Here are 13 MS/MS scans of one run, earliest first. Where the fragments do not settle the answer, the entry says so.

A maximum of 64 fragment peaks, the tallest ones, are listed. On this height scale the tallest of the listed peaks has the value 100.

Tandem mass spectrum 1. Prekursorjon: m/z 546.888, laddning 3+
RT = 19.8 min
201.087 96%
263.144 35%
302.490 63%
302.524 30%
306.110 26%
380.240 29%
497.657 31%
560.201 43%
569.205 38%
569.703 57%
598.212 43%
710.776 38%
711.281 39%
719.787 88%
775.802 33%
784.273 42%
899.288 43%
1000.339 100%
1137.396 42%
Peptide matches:
#1 AETSLHTDGENSC[Cysteinyl]R (35%)
Fragment ions: 201.087 b2; 560.201 y9-H2O(2+); 569.205 y9(2+); 598.212 y4; 710.776 y12-H2O(2+); 711.281 y12-NH3(2+); 719.787 y12(2+); 775.802 y13-NH3(2+); 784.273 y6; 899.288 y7; 1000.339 y8; 1137.396 y9

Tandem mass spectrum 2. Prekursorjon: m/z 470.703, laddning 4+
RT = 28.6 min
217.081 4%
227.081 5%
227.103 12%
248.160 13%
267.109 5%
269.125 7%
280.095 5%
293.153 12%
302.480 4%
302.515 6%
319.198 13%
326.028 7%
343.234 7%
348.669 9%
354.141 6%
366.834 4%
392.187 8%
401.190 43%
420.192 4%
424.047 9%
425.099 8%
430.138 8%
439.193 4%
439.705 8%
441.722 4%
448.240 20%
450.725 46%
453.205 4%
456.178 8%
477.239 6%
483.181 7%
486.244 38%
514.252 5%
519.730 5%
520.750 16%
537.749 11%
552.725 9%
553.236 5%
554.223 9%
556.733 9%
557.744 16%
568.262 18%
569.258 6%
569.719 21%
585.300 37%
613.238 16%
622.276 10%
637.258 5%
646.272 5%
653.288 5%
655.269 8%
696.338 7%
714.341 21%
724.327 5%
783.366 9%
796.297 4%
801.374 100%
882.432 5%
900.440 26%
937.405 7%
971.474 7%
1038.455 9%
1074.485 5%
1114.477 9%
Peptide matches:
#1 EGTC[Carbamidomethyl]PEAPTDEC[Cysteinyl]KPVK (35%)
Fragment ions: 343.234 y3; 430.138 b4-H2O; 519.730 y8(2+); 568.262 y9(2+); 937.405 y7; 1038.455 y8

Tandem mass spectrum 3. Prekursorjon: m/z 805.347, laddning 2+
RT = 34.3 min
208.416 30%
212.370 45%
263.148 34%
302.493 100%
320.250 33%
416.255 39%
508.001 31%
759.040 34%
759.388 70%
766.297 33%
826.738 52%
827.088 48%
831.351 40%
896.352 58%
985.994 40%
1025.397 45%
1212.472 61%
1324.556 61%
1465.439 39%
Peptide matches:
#1 TPSLDAEGSNC[Cysteinyl]PATK (35%)
Fragment ions: 416.255 y4; 896.352 y8; 1025.397 y9; 1324.556 y12

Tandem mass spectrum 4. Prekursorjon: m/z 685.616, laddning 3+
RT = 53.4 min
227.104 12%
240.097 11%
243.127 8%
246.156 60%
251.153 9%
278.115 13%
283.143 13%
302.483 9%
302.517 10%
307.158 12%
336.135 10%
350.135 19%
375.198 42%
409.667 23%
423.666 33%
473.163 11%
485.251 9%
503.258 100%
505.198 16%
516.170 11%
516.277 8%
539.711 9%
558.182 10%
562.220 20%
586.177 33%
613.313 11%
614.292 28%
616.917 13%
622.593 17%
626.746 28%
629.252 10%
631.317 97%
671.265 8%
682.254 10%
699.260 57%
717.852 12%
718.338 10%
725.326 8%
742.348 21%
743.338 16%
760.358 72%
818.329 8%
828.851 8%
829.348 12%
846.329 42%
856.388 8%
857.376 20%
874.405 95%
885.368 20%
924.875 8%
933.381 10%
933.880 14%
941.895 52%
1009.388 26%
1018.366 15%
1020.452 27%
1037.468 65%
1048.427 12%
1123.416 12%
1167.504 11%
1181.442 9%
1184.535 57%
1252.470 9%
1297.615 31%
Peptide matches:
#1 GDPEC[Cysteinyl]HLFYNEQQEAR (90%)
Fragment ions: 227.104 int(PE); 243.127 y4-H2O(2+); 246.156 y2; 251.153 int(HL); 278.115 int(YN); 307.158 y5-H2O(2+); 375.198 y3; 473.163 int(C[Cysteinyl]HL); 485.251 y4-H2O; 503.258 y4; 586.177 int(PEC[Cysteinyl]H); 613.313 y5-H2O; 614.292 y5-NH3; 631.317 y5; 699.260 int(PEC[Cysteinyl]HL); 717.852 y11(2+); 742.348 y6-H2O; 743.338 y6-NH3; 760.358 y6; 828.851 y12(2+); 829.348 y12(2+) isotope; 846.329 int(PEC[Cysteinyl]HLF); 856.388 y7-H2O; 857.376 y7-NH3; 874.405 y7; 933.381 y14-NH3(2+); 933.880 y14-NH3(2+) isotope; 941.895 y14(2+); 1018.366 b8; 1020.452 y8-NH3; 1037.468 y8; 1167.504 y9-NH3; 1181.442 b9; 1184.535 y9; 1297.615 y10

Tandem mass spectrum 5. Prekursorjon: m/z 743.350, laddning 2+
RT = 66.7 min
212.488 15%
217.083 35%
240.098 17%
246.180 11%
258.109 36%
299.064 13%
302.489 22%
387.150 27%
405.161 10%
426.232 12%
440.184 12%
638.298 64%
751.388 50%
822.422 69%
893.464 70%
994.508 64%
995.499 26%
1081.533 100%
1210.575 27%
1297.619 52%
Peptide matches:
#1 STSESTAALGC[Cysteinyl]LVK (85%)
Fragment ions: 217.083 int(SE); 246.180 y2; 258.109 b3-H2O; 387.150 b4-H2O; 405.161 b4; 638.298 y5; 751.388 y6; 822.422 y7; 893.464 y8; 994.508 y9; 1081.533 y10; 1210.575 y11; 1297.619 y12

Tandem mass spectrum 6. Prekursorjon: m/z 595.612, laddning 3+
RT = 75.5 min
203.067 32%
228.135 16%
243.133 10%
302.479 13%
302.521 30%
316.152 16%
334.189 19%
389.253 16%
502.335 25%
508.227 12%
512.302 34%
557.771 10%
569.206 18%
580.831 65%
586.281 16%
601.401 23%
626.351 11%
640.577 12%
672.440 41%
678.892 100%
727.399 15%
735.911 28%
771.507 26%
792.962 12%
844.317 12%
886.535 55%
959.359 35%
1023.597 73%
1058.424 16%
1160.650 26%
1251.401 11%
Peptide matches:
#1 VVIEGQTVDFQC[Cysteinyl]EAK (40%)
Fragment ions: 569.206 y4; 626.351 b6; 727.399 b7; 959.359 y7; 1058.424 y8

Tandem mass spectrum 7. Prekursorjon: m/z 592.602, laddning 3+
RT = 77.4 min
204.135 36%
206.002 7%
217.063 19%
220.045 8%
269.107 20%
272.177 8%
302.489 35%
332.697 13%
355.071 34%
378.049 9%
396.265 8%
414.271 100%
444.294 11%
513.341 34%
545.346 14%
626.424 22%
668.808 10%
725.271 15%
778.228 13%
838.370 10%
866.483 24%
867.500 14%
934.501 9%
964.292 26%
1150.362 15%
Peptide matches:
#1 MHC[Cysteinyl]SAEGEWLVPIGK (85%)
Fragment ions: 204.135 y2; 269.107 b2; 414.271 y4; 513.341 y5; 626.424 y6; 778.228 b6; 964.292 b8; 1150.362 b9

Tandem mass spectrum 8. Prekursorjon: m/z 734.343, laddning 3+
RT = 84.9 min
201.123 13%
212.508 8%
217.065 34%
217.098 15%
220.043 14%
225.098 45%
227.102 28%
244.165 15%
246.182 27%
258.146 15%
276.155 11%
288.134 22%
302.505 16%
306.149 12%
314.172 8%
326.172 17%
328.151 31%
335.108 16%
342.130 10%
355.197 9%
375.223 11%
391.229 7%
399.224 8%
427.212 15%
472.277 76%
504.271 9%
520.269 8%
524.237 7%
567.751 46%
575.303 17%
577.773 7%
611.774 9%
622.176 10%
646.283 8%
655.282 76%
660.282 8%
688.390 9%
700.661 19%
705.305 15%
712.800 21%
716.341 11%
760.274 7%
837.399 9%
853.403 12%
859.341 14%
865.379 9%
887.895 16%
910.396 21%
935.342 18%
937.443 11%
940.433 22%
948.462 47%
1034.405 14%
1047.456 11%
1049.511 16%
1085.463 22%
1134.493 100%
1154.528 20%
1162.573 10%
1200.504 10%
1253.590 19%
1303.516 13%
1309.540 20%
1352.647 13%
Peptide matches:
#1 TPEVTC[Cysteinyl]VVVDVSHEDPEVK (85%)
Fragment ions: 246.182 y2; 314.172 int(VVD); 326.172 int(PEV); 328.151 b3; 342.130 int(EDP); 375.223 y3; 399.224 a4; 427.212 b4; 472.277 y4; 577.773 y10(2+); 700.661 y18(3+); 716.341 y6; 853.403 y7; 865.379 b15(2+); 887.895 y15(2+); 937.443 y16(2+); 940.433 y8; 1154.528 y10; 1253.590 y11; 1352.647 y12

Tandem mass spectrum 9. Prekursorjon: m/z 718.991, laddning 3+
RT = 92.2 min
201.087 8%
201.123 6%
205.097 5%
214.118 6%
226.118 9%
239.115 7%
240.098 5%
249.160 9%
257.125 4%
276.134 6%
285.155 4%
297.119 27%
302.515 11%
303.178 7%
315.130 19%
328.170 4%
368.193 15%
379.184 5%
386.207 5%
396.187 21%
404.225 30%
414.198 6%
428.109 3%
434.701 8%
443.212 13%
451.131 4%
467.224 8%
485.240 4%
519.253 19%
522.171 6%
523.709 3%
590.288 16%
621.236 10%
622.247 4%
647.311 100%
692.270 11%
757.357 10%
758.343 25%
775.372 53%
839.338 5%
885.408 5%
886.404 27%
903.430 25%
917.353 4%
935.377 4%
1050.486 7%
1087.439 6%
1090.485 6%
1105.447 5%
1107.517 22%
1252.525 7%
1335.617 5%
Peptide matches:
#1 EANVAC[Cysteinyl]LDLGFQQGADTQR (85%)
Fragment ions: 201.087 b2; 205.097 int(GF); 214.118 int(NV); 257.125 int(QQ); 276.134 int(FQ); 285.155 int(ANV); 297.119 b3-H2O; 303.178 y2; 315.130 b3; 379.184 y7-H2O(2+); 386.207 a4; 396.187 b4-H2O; 404.225 y3; 414.198 b4; 443.212 y8-H2O(2+); 451.131 int(C[Cysteinyl]LD); 467.224 b5-H2O; 485.240 b5; 519.253 y4; 522.171 int(AC[Cysteinyl]LD); 590.288 y5; 647.311 y6; 757.357 y7-H2O; 758.343 y7-NH3; 775.372 y7; 885.408 y8-H2O; 886.404 y8-NH3; 903.430 y8; 917.353 b8-H2O; 1050.486 y9; 1087.439 b10-H2O; 1090.485 y10-NH3; 1107.517 y10; 1252.525 b11; 1335.617 y12

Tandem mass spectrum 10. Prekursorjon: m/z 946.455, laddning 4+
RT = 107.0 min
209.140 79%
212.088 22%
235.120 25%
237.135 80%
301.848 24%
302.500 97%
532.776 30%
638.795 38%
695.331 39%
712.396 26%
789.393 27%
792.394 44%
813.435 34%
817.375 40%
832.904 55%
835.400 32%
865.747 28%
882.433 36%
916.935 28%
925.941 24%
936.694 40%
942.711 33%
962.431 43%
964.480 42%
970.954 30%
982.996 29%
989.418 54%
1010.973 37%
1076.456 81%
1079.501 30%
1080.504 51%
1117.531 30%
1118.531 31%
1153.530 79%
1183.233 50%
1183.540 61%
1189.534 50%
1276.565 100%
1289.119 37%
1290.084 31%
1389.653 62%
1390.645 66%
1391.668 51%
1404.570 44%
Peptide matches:
#1 HVGDLGNVTADKDGVADVSIEDSVISLSGDHC[Cysteinyl]IIGR (35%)
Fragment ions: 209.140 a2; 237.135 b2; 638.795 y11(2+); 695.331 y12(2+); 792.394 b8; 817.375 y6; 832.904 b17(2+); 882.433 b18(2+); 916.935 b19-H2O(2+); 925.941 b19(2+); 964.480 b10; 989.418 y8; 1076.456 y9; 1079.501 b11; 1117.531 y20(2+); 1189.534 y10; 1276.565 y11; 1289.119 b26-NH3(2+); 1389.653 y12; 1390.645 y12 isotope

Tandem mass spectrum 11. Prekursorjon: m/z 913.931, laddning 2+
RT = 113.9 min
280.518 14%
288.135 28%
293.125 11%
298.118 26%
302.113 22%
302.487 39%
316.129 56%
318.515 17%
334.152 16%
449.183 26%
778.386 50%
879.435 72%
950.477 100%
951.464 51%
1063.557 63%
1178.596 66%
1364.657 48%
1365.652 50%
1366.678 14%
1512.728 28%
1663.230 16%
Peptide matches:
#1 EWFWDLATGTMK[Carbamidomethyl]ER (55%)
#2 EWFWDLATGTM[Carbamidomethyl]KER (15%)
Fragment ions for the leading candidate: 288.135 a2; 298.118 b2-H2O; 302.113 int(WD); 316.129 b2; 334.152 int(WF); 449.183 int(FWD); 778.386 y6; 879.435 y7; 950.477 y8; 1063.557 y9; 1178.596 y10; 1364.657 y11; 1365.652 y11 isotope

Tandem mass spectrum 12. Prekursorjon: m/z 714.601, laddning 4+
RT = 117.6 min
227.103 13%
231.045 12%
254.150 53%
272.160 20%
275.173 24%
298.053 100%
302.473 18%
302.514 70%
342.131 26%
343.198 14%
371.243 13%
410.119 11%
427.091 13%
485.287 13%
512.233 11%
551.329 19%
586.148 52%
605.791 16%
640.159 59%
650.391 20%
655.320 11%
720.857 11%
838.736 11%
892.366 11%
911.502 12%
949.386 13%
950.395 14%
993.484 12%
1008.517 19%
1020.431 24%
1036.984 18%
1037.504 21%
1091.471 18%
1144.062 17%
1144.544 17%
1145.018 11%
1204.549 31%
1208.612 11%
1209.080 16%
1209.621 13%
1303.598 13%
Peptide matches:
#1 ATVAPEDVSEVIFGHVLAAGC[Cysteinyl]GQNPVR (85%)
Fragment ions: 254.150 b3-H2O; 272.160 b3; 342.131 int(PED); 343.198 b4; 371.243 y3; 485.287 y4; 720.857 y13(2+); 892.366 y7; 949.386 y8; 950.395 y8 isotope; 993.484 y18(2+); 1020.431 y9; 1036.984 y19(2+); 1091.471 y10; 1144.062 y21(2+); 1204.549 y11

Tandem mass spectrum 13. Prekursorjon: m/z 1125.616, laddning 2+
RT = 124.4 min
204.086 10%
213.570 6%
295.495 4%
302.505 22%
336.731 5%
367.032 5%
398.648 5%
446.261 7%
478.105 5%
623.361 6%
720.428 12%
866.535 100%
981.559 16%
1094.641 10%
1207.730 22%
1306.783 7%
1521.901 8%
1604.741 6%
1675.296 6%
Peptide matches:
#1 GIVTENDNTVLLDPPLIALDK (90%)
Fragment ions: 446.261 y4; 866.535 y8; 981.559 y9; 1094.641 y10; 1207.730 y11; 1306.783 y12; 1521.901 y14

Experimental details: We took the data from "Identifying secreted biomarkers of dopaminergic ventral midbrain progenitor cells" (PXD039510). organism=Homo sapiens. Proteins were cut into peptides with trypsin. The experiment used HCD for fragmentation.